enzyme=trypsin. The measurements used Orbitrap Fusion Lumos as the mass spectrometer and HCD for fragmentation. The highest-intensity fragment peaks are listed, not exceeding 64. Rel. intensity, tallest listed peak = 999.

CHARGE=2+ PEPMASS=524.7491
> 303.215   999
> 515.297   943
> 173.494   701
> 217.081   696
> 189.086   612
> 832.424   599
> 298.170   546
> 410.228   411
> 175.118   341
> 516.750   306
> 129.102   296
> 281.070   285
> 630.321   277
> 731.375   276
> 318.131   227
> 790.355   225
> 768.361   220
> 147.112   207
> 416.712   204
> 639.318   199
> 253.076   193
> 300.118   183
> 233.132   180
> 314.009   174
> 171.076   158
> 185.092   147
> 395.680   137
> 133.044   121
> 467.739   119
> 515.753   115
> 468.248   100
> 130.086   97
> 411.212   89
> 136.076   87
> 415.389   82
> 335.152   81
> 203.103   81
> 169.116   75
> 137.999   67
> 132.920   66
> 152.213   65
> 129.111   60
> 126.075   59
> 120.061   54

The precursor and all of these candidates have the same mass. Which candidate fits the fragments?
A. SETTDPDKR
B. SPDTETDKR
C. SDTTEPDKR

Answer: A
Count the b and y ions that match: 9 for A, 4 for B and 3 for C.

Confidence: secure, 99%
Peak assignments:
y(1) 175.118
int(TT-H2O) 185.092
a(2) 189.086
int(TT) 203.103
b(2) 217.081
b(3)-H2O 300.118
y(2) 303.215
b(3) 318.131
y(7)++ 416.712
y(4) 515.297
p-H2O++ 515.753
y(5) 630.321
y(6) 731.375
y(7) 832.424